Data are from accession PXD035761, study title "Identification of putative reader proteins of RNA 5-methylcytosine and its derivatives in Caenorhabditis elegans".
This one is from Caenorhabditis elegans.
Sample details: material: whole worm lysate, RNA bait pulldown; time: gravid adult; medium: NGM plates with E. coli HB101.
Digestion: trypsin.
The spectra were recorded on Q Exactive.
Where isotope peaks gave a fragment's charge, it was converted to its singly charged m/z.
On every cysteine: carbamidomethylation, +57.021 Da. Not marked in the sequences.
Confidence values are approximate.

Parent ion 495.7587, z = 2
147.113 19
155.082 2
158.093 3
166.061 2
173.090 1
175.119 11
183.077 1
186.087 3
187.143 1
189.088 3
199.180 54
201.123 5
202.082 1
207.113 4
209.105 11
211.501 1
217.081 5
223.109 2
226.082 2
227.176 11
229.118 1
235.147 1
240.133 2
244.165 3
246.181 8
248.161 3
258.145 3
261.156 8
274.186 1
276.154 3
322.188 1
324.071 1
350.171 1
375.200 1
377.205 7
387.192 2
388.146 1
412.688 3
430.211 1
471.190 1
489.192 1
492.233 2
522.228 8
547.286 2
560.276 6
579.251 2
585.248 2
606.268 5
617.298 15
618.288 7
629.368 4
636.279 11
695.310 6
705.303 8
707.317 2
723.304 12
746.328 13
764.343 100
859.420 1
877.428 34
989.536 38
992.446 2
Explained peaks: 147.113: y1 +K; 276.154: y2 +E; 377.205: y3 +T; 492.233: y4 +D; 606.268: y5 +N; 707.317: y6 +T; 764.343: y7 +G; 877.428: y8 +L; 227.176: b2 +IL; 258.145: y2-H2O; 746.328: y7-H2O; 859.420: y8-H2O; 430.211: y8-H2O(2+); 199.180: a2; 189.088: int. DT-CO; 217.081: int. DT; 388.146: int. GTND
Sequence: ILGTNDTEK
Estimated confidence: 99%
Close rivals: none
PTMs: none
Share of listed intensity explained: 56%
Backbone bonds with an ion: 8 of 8
Protein match: THO complex subunit 5 (thoc-5, C2BR94)
Protein positions: 289-297
Protein's organism: Caenorhabditis elegans
Measured neutral mass: 989.503 Da